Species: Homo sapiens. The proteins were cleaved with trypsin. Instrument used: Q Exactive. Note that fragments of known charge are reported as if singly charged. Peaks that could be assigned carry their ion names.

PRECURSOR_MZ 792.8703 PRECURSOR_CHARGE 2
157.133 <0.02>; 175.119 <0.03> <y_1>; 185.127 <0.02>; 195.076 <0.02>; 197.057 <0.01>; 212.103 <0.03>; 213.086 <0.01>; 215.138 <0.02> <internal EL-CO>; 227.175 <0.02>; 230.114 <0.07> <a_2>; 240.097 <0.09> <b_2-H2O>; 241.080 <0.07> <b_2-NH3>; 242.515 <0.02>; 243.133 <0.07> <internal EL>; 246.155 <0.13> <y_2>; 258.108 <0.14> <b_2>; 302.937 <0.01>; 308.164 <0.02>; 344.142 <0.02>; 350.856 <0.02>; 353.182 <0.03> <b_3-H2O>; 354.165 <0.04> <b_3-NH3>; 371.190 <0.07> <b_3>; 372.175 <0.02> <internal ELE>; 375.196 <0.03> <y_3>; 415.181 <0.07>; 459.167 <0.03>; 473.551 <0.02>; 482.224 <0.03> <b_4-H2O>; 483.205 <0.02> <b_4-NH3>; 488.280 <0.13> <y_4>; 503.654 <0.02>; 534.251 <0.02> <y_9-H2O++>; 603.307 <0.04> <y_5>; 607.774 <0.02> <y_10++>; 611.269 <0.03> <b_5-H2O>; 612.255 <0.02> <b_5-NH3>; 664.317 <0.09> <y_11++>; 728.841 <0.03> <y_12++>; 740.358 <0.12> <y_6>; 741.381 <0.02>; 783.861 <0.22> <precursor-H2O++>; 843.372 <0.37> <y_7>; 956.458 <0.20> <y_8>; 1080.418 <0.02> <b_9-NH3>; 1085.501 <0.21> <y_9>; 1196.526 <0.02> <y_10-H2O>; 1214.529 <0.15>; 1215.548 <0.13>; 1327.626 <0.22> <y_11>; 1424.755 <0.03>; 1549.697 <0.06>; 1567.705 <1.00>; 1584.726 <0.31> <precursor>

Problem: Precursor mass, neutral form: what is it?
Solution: 1583.726 Da. Working: subtract the proton mass 1.00728 from the m/z, then multiply by 2.

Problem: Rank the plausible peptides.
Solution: QELEEICHDLEAR (0.99)

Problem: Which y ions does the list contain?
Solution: y1, y2, y3, y4, y5, y6, y7, y8, y9, y10, y11 and y12.

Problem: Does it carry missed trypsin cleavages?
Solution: None.

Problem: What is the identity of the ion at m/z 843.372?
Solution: Ion: y_7. m/z: 843.372. Corresponds to the last 7 residues (CHDLEAR), charge 1+.